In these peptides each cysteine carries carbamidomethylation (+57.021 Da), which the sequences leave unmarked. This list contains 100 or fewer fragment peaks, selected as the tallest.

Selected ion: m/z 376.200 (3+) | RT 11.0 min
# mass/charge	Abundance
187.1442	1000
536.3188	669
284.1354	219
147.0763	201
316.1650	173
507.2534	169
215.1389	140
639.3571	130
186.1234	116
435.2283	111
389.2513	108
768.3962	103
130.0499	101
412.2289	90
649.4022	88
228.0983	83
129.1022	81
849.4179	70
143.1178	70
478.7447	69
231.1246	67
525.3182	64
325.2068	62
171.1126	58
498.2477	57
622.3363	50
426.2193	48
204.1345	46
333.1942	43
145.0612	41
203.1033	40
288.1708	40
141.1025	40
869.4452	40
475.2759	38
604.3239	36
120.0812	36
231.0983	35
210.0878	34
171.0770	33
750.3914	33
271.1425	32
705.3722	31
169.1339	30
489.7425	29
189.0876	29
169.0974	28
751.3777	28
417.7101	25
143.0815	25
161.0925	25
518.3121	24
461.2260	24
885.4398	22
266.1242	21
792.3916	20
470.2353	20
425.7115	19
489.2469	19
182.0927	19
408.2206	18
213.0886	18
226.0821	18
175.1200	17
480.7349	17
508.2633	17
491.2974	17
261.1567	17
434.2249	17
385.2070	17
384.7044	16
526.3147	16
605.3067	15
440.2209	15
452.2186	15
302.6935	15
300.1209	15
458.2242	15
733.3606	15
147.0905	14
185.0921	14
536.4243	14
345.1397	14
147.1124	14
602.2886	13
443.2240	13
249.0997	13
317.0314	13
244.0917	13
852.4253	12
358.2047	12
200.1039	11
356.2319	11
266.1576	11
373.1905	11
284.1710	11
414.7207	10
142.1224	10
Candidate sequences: {"IGSTENLKHQ": "99%"}
Calculated monoisotopic mass: 1125.5778 Da | Protein: Microtubule-associated protein tau (MAPT, P10636) | Position in protein: 577-586 | Species: Homo sapiens | Specificity: one end was not made by the enzyme | Order not shown by the fragments: none
Annotation: y1-NH3+ (130.0499), a2+ (143.1178), y1+ (147.0763), b2+ (171.1126), y2-H2O+ (266.1242), y2+ (284.1354), internal TEN (345.1397), internal NLK (356.2319), y6++ (384.7044), y3+ (412.2289), y7-H2O++ (426.2193), y7++ (435.2283), internal TENL (458.2242), y8-NH3++ (470.2353), y8++ (478.7447), y9-H2O++ (498.2477), y9++ (507.2534), y4+ (525.3182), y5-NH3+ (622.3363), y5+ (639.3571), y6-H2O+ (750.3914), y6-NH3+ (751.3777), y6+ (768.3962), y7-NH3+ (852.4253), y7+ (869.4452)

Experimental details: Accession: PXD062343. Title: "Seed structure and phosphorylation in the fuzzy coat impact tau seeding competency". Sample species: Homo sapiens. Recorded for this sample: treatment: SAPK4 (MAPK13) kinase. The protease used was trypsin. Instrument: Orbitrap Exploris 480, HCD.